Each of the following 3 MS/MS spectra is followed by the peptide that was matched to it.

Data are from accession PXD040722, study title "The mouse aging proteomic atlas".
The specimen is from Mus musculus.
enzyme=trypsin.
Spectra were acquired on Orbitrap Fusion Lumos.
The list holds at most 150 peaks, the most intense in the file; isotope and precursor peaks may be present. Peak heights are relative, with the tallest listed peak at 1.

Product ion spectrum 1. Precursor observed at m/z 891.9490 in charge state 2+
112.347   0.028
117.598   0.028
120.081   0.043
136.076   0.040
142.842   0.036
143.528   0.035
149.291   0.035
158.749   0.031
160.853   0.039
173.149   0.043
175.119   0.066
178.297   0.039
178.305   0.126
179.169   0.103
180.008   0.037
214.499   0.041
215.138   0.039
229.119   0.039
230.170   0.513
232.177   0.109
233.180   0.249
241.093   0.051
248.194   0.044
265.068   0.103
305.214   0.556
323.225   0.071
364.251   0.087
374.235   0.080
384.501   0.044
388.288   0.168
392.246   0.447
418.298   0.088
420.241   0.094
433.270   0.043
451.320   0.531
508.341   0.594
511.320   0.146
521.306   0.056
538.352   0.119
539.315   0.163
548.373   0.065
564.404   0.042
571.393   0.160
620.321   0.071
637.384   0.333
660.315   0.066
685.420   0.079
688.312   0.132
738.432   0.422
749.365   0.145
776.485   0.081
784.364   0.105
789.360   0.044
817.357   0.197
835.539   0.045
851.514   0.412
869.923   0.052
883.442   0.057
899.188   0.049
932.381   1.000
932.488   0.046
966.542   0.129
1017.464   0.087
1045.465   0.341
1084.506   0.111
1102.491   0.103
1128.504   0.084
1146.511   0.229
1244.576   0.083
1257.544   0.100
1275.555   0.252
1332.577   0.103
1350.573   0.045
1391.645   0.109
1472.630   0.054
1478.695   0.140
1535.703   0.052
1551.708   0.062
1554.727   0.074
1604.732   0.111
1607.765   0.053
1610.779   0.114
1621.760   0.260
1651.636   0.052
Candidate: [+304.2071]-SFC[+45.9877]EDLTEGK[+304.2071]
Estimated probability: 90%
Source protein: Geranylgeranyl pyrophosphate synthase (Ggps1, Q9WTN0)
Annotation: 120.08 is F immonium | 215.14 is internal LT | 229.12 is internal DL | 305.21 is whole tag | 364.25 is a1 | 392.25 is b1 | 451.32 is y1 | 508.34 is y2 | 511.32 is a2 | 521.31 is b2-H2O | 539.32 is b2 | 637.38 is y3 | 660.32 is a3 | 688.31 is b3 | 738.43 is y4 | 789.36 is a4 | 817.36 is b4 | 851.51 is y5 | 883.44 is p-NH3²⁺ | 932.38 is b5 | 966.54 is y6 | 1017.46 is a6 | 1045.47 is b6 | 1128.50 is b7-H2O | 1146.51 is b7 | 1244.58 is y8 | 1257.54 is b8-H2O | 1275.56 is b8 | 1332.58 is b9 | 1391.65 is y9

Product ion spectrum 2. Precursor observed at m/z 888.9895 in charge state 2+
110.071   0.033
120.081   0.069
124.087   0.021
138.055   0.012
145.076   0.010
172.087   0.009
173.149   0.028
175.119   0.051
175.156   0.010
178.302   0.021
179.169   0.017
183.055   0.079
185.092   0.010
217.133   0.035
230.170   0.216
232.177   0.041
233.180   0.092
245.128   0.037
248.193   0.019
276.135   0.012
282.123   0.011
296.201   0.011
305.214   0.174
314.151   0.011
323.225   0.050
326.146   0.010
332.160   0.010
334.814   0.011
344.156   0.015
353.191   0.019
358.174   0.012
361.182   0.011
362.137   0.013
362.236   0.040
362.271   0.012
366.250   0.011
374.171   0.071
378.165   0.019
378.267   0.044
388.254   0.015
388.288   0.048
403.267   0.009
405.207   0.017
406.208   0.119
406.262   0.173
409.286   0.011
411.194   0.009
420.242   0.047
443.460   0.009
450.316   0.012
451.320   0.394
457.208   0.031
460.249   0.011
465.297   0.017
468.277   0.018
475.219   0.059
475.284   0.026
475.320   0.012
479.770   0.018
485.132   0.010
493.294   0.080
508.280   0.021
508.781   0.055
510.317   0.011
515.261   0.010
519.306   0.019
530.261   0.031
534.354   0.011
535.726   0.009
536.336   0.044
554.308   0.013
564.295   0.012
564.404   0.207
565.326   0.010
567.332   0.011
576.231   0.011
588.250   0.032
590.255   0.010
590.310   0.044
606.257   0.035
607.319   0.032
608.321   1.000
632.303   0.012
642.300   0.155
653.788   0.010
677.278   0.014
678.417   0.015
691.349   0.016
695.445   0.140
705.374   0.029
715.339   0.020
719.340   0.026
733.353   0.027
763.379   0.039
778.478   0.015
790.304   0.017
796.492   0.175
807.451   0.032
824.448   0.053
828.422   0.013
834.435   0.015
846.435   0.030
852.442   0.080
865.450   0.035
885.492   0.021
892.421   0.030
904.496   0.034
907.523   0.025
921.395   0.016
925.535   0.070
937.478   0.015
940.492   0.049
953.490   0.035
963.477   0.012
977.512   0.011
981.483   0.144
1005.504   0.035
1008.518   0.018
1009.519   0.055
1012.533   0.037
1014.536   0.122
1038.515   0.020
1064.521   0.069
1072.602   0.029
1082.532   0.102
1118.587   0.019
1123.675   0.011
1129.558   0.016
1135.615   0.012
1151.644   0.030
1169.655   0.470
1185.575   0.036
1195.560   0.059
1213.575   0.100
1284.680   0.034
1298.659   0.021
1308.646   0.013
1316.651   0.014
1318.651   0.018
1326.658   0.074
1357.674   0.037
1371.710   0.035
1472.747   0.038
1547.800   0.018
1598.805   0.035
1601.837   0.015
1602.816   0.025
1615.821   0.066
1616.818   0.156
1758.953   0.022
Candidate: (tmtpro)-TSDPFETMLK(tmtpro)
Estimated probability: 99%
Modified residues: a TMTpro tag on the N-terminus and a TMTpro tag on K10 | Source protein: Cytochrome P450 20A1 (Cyp20a1, Q8BKE6)
Annotation: 120.08 is F immonium | 217.13 is internal PF-CO | 245.13 is internal PF | 305.21 is whole tag | 362.14 is internal ETM | 374.17 is internal PFE | 378.17 is internal FET | 378.27 is a1 | 406.26 is b1 | 451.32 is y1 | 465.30 is a2 | 475.22 is internal PFET | 475.28 is b2-H2O | 493.29 is b2 | 564.40 is y2 | 590.31 is b3-H2O | 606.26 is internal PFETM | 608.32 is b3 | 678.42 is y3-NH3 | 695.45 is y3 | 705.37 is b4 | 719.34 is internal PFETML | 778.48 is y4-H2O | 796.49 is y4 | 824.45 is a5 | 834.44 is b5-H2O | 852.44 is b5 | 907.52 is y5-H2O | 925.54 is y5 | 953.49 is a6 | 963.48 is b6-H2O | 981.48 is b6 | 1064.52 is b7-H2O | 1072.60 is y6 | 1082.53 is b7 | 1151.64 is y7-H2O | 1169.66 is y7 | 1185.58 is a8 | 1195.56 is b8-H2O | 1213.58 is b8 | 1284.68 is y8 | 1298.66 is a9 | 1308.65 is b9-H2O | 1326.66 is b9 | 1371.71 is y9

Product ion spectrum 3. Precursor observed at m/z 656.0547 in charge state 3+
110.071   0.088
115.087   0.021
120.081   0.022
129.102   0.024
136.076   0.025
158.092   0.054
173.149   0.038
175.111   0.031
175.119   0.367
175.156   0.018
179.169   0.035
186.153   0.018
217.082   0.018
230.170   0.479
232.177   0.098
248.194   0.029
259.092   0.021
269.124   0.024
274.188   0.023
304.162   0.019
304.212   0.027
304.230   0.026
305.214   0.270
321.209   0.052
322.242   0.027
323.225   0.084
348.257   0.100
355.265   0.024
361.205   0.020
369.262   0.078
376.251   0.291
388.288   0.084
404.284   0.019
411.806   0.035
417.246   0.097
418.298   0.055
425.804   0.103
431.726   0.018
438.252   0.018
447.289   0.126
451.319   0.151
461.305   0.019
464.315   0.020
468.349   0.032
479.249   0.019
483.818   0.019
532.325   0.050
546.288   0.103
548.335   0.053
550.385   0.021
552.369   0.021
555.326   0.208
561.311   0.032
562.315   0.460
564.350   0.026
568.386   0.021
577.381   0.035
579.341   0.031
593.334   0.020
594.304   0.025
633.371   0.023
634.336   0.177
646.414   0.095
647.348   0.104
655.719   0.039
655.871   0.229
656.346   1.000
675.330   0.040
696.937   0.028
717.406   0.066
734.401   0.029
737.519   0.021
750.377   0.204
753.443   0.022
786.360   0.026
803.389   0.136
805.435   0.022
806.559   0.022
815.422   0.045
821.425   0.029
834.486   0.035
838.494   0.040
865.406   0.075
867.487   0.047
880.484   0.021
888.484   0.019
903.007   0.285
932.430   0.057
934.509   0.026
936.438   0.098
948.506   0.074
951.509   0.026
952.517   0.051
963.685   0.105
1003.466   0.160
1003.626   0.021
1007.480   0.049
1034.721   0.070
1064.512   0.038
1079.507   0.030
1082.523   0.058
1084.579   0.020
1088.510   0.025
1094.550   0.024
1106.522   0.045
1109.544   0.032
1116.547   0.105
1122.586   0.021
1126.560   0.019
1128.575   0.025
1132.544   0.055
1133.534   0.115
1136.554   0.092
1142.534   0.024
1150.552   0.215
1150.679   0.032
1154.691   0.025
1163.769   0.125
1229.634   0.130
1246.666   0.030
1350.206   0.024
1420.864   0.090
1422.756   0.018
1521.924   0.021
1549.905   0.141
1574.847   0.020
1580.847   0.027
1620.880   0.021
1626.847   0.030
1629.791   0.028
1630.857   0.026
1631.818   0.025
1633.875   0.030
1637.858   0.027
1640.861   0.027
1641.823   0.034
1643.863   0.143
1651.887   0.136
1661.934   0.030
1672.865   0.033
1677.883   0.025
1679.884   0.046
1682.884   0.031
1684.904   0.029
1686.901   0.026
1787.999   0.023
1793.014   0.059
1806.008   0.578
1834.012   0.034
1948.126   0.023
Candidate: (tmtpro)-K(tmtpro)LLAEQEELER
Estimated probability: 99%
Modified residues: a TMTpro tag on the N-terminus and a TMTpro tag on K1 | Source protein: Switch-associated protein 70 (Swap70, Q6A028)
Annotation: 158.09 is y1-NH3 | 175.12 is y1 | 304.16 is y2 | 305.21 is whole tag | 369.26 is b1²⁺ | 417.25 is y3 | 425.80 is b2²⁺ | 546.29 is y4 | 646.41 is b6²⁺ | 675.33 is y5 | 737.52 is b1 | 786.36 is y6-NH3 | 803.39 is y6 | 932.43 is y7 | 963.69 is b3 | 1003.47 is y8 | 1034.72 is b4 | 1116.55 is y9 | 1163.77 is b5 | 1229.63 is y10 | 1420.86 is b7 | 1549.91 is b8